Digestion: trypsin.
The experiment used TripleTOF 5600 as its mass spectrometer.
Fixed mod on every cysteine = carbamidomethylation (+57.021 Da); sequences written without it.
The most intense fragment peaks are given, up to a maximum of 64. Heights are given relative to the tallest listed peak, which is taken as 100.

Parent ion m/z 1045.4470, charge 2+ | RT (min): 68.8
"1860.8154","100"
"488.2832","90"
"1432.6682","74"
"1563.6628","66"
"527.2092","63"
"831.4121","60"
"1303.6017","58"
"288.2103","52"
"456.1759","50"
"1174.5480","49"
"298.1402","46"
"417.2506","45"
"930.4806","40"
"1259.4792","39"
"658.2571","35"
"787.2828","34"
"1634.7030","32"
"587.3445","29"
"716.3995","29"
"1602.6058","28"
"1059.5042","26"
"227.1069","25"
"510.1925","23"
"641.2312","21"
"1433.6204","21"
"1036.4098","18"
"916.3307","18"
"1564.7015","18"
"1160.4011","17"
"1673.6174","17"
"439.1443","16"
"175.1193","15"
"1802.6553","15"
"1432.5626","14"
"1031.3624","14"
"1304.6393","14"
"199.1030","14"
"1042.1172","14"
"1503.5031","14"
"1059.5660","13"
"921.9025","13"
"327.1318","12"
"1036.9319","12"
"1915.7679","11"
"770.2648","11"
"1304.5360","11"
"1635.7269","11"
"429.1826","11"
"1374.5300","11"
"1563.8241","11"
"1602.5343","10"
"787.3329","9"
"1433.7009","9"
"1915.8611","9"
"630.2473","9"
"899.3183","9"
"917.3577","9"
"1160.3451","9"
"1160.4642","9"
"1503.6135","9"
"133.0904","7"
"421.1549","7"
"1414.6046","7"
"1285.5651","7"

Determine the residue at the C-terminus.
R (arginine).

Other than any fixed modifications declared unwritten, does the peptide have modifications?
No.

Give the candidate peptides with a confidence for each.
DNPEAMEEDEVDEVAEIR
P(correct): 0.99

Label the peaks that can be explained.
y1 at 175.1193 | internal PEA at 298.1402 | b3 at 327.1318 | y3 at 417.2506 | internal PEAM at 429.1826 | b4-NH3 at 439.1443 | b4 at 456.1759 | y4 at 488.2832 | b5-NH3 at 510.1925 | b5 at 527.2092 | y5 at 587.3445 | b6-NH3 at 641.2312 | b6 at 658.2571 | y6 at 716.3995 | b7-NH3 at 770.2648 | b7 at 787.2828 | y7 at 831.4121 | b8-NH3 at 899.3183 | b8 at 916.3307 | y16-H2O^2 at 921.9025 | y8 at 930.4806 | b9 at 1031.3624 | p-NH3^2 at 1036.9319 | b10 at 1160.4011 | y10 at 1174.5480 | b11 at 1259.4792 | y11-H2O at 1285.5651 | y11 at 1303.6017 | y12 at 1432.6682 | y13 at 1563.6628 | b14 at 1602.6058 | y14 at 1634.7030 | b15 at 1673.6174 | b16 at 1802.6553 | y16 at 1860.8154 | b17 at 1915.7679

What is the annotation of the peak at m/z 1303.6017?
The annotation at m/z 1303.6017 is y11, which stands for the last 11 residues (EDEVDEVAEIR), charge 1+.

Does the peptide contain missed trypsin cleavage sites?
None present.